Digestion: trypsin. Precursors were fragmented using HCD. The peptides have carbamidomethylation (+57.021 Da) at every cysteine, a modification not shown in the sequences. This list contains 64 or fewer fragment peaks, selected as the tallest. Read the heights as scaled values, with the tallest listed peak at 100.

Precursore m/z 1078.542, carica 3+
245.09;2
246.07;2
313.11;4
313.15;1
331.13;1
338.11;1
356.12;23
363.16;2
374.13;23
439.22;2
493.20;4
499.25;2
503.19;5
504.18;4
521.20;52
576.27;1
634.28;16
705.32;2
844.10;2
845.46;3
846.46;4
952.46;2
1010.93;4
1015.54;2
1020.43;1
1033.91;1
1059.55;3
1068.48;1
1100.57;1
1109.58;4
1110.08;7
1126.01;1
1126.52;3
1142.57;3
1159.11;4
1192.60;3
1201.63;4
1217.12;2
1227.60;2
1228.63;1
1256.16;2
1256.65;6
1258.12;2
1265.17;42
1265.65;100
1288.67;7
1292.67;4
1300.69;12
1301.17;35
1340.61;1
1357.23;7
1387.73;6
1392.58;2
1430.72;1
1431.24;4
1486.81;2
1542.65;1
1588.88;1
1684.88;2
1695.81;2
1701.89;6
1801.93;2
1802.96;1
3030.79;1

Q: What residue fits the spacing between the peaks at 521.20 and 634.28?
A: The distance between the peaks is 113.08, which fits the residue mass of leucine or isoleucine (L/I), 113.08.

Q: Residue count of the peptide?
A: A total of 29 residues.

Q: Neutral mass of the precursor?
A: Take the m/z, subtract 1.00728, multiply what remains by 3, and you get 3232.604 Da.

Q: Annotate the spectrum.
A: 246.07 b2, 356.12 b3-H2O, 363.16 int. SQF, 374.13 b3, 439.22 y3, 493.20 a4, 503.19 b4-H2O, 504.18 b4-NH3, 521.20 b4, 576.27 y4, 634.28 b5, 705.32 b6, 845.46 y6, 1015.54 y18++, 1100.57 y20-H2O++, 1109.58 y20++, 1110.08 y20++ isotope, 1159.11 y21++, 1201.63 y10, 1256.16 y23-H2O++, 1256.65 y23-NH3++, 1265.17 y23++, 1288.67 y11, 1300.69 y24++, 1357.23 y25++, 1387.73 y12, 1430.72 y26++, 1486.81 y13, 1684.88 y15-NH3, 1701.89 y15

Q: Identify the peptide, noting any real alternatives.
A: (+43.01)-DSQFLAPDVTSTQVNTVVSGALDRLHYEK (99%)

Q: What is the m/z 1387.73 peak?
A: m/z 1387.73 is due to y12, that is, the last 12 residues (VSGALDRLHYEK), charge 1+.

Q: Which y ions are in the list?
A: y3, y4, y6, y10, y11, y12, y13, y15, y18, y20, y21, y23, y24, y25 and y26.

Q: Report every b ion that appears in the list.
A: b2, b3, b4, b5 and b6.

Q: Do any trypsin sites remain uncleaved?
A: Uncut after R24; total 1.